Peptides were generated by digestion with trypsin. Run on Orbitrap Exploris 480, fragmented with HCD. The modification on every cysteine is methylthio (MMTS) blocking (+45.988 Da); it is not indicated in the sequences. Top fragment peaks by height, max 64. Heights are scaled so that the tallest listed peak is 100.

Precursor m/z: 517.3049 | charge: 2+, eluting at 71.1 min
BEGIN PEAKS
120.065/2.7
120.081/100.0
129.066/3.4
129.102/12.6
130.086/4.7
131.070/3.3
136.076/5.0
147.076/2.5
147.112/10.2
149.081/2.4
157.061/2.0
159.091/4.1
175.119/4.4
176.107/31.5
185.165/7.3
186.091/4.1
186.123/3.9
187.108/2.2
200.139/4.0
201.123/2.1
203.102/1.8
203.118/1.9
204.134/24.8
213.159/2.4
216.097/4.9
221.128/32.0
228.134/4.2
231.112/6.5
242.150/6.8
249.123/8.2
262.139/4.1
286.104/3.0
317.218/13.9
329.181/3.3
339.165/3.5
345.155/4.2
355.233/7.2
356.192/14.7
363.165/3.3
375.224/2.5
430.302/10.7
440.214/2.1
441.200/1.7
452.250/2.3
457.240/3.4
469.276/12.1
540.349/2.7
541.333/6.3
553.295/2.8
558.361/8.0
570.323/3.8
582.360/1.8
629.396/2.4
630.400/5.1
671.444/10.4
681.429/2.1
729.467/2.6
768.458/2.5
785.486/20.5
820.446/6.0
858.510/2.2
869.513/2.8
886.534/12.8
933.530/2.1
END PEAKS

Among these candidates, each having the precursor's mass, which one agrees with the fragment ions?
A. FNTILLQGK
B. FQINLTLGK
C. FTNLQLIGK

It's C: FTNLQLIGK.

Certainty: confident
Marked peaks: 120.081 [Imm-F] | 221.128 [a2] | 204.134 [y2] | 785.486 [y7] | 356.192 [internal NLQ] | 317.218 [y3] | 886.534 [y8] | 129.102 [y1-18] | 469.276 [internal NLQL] | 430.302 [y4] | 671.444 [y6] | 147.112 [y1] | 249.123 [b2] | 558.361 [y5] | 355.233 [internal LQL] | 242.150 [internal LQ] | 231.112 [b2-18] | 541.333 [y5-17] | 216.097 [internal TN] | 130.086 [y1-17] | 228.134 [internal NL] | 345.155 [b3-18] | 200.139 [internal NL-28] | 186.123 [y2-18] | 457.240 [internal TNLQ] | 363.165 [b3] | 329.181 [internal TNL] | 869.513 [y8-17] | 768.458 [y7-17] | 187.108 [y2-17]